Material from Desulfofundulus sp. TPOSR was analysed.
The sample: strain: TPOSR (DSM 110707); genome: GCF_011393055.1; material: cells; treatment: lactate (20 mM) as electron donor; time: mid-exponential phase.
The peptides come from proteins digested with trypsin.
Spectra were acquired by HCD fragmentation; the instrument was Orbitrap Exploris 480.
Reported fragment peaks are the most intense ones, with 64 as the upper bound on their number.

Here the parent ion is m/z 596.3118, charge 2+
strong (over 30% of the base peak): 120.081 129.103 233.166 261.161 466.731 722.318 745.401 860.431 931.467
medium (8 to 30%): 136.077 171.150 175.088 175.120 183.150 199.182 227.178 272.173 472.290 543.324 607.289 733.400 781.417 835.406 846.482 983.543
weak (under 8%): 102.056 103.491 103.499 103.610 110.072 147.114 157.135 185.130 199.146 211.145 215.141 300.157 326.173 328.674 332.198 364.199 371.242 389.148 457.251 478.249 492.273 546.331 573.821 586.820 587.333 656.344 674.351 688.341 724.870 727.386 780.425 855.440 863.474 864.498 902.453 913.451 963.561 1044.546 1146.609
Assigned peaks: Imm-F (120.081) | int LA-CO (157.135) | y1 (175.120) | int LA (185.130) | a2 (233.166) | b2 (261.161) | y2 (272.173) | int LAD (300.157) | b3 (332.198) | y6-H2O^2+ (364.199) | y3 (371.242) | int ADW(ox) (389.148) | y4 (472.290) | y5 (543.324) | y6-H2O (727.386) | y6 (745.401) | y7 (860.431) | b8-H2O (902.453) | y8-H2O (913.451) | y8 (931.467) | y9 (1044.546)
Top candidate: FLADW(ox)ATVPR (prob. 0.90)
PTMs: oxidation on W5 | Molecular formula: C56H82N14O15 | Matched intensity: 55% | Bonds covered: 9 of 9 | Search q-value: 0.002 | From protein: Probable transaldolase (tal, A0A1M6KCQ2) | Protein positions: 205-214 | Precursor neutral mass: 1190.609 Da